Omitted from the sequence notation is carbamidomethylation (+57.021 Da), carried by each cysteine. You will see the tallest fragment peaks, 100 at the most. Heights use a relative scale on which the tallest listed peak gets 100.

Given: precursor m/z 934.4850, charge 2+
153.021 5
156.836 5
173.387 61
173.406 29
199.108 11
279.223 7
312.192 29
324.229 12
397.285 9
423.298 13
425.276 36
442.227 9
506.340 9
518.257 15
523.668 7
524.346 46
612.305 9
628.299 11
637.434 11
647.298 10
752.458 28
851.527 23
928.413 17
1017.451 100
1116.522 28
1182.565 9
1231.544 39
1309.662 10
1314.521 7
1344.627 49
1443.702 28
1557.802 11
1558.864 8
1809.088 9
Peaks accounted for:
| m/z | ion |
|---|---|
| 518.257 | y_5 |
| 647.298 | y_6 +E |
| 1017.451 | y_10 |
| 1116.522 | y_11 +V |
| 1231.544 | y_12 +D |
| 1344.627 | y_13 +I |
| 1443.702 | y_14 +V |
| 199.108 | b_2 +TP |
| 312.192 | b_3 +L |
| 425.276 | b_4 +L |
| 524.346 | b_5 +V |
| 637.434 | b_6 +I |
| 752.458 | b_7 +D |
| 851.527 | b_8 +V |
| 506.340 | b_5-H2O |
| 397.285 | a_4 |
| 324.229 | PLL internal |
| 423.298 | PLLV internal |
ID: TPLLVIDVPASDEKQGDA (confidence 99%)
Chemical formula: C81H134N20O30
Calculated mass: 1866.9575 Da
Precursor mass error: -1.1 ppm
Protein's organism: Ferrimicrobium acidiphilum
Observed mass: 1866.955 Da
Order taken from the database: T1-P2, P9-D12, K14-A18

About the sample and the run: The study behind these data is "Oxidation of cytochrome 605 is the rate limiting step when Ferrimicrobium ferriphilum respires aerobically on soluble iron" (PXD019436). organism=Ferrimicrobium acidiphilum DSM 19497. Recorded for this sample: run type: fraction series; strain: DSM 19497; material: cells; fraction: basic reverse phase fraction 08. Peptides were produced with trypsin as the protease. Spectra from Orbitrap Fusion, fragmentation method HCD.